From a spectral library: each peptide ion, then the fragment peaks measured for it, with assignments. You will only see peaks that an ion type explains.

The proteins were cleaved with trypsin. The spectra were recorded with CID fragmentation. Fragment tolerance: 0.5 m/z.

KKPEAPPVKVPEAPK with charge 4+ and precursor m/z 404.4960
m/z: 354.55; Int: 100 [b3]
m/z: 482.71; Int: 73 [y9++]
m/z: 488.55; Int: 24 [b9++]
m/z: 541.28; Int: 52 [y5]
m/z: 542.23; Int: 20 [y5 isotope]
Certainty: very high